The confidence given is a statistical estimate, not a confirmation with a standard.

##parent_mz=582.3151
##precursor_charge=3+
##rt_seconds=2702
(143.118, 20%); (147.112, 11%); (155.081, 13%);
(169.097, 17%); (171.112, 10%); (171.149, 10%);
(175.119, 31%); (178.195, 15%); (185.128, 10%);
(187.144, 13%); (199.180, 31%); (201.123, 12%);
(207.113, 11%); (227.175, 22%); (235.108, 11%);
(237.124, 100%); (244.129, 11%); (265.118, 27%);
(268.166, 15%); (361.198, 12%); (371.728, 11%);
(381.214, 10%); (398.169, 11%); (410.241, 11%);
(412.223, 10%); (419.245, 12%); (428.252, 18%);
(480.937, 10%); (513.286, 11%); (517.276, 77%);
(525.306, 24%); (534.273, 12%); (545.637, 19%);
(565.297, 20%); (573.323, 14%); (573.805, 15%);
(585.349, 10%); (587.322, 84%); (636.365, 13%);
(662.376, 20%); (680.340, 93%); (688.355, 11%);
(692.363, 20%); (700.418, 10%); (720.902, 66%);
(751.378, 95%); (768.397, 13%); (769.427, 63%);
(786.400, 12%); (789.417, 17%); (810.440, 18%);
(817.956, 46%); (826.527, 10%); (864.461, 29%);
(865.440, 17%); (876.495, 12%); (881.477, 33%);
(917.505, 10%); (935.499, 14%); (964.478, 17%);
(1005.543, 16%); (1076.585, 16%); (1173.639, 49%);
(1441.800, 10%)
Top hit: IINEPTAAAIAYGLD[Carbamidomethyl]R
Reliability: low
Assignments:
175.119 → y1 +R
517.276 → y4 +GLD[Carbamidomethyl]
680.340 → y5 +Y
751.378 → y6 +A
864.461 → y7 +I
935.499 → y8 +A
227.175 → b2 +II
810.440 → b8
881.477 → b9 +A
199.180 → a2
244.129 → TAA internal
412.223 → PTAAA internal
525.306 → PTAAAI internal

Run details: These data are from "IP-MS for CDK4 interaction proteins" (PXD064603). The analysed material came from Homo sapiens. Sample conditions: strain: HEK-293T; material: cells; genotype: Flag-CDK4 overexpression; treatment: anti-Flag immunoprecipitation; time: 48 h after transfection; extract: Flag M2-agarose pull-down, SDS-PAGE. Protein digestion was performed with trypsin. For these measurements the instrument was Orbitrap Fusion Lumos and fragmentation was done by HCD.